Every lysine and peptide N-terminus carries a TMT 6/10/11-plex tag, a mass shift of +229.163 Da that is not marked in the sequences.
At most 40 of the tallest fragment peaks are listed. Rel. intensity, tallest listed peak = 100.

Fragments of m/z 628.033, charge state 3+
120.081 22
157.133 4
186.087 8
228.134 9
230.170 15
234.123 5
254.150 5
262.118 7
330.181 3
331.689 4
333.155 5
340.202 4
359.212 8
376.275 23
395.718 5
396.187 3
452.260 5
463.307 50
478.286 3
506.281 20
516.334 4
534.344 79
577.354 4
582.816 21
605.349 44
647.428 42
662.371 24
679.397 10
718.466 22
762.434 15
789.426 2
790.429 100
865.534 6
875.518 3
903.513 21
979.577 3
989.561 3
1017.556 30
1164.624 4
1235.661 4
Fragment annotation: y(1) +K = 376.275, y(2) +S = 463.307, y(3) +A = 534.344, y(4) +I = 647.428, y(5) +A = 718.466, y(6) +F = 865.534, y(7) +N = 979.577, b(1) +E = 359.212, b(2) +F = 506.281, b(3) +V = 605.349, b(4) +G = 662.371, b(5) +Q = 790.429, b(6) +I = 903.513, b(7) +N = 1017.556, b(8) +F = 1164.624, b(9) +A = 1235.661, y(3)-H2O = 516.334, a(2) = 478.286, a(3) = 577.354, a(5) = 762.434, a(6) = 875.518, a(7) = 989.561, int(GQ) = 186.087, int(IN) = 228.134, int(NF-CO) = 234.123, int(NF) = 262.118, int(NFA) = 333.155, immonium F = 120.081, intact tag = 230.170
Call: EFVGQINFAIASK
Posterior probability: 99%
Mods: only the fixed ones
Monoisotopic mass: 1881.0766 Da
Intensity explained: 90%
Cleavages seen: 12 of 12
Order not fixed by the main ion series: none

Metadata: Source organism: Drosophila melanogaster. Sample conditions: run type: fraction series; strain: w1118; material: thorax (skeletal muscle), male; mixed conditions: age 1 week and 8 weeks; fraction: 7. Peptides were generated by digestion with trypsin. The mass spectrometer used was Orbitrap Fusion, with HCD as the fragmentation method.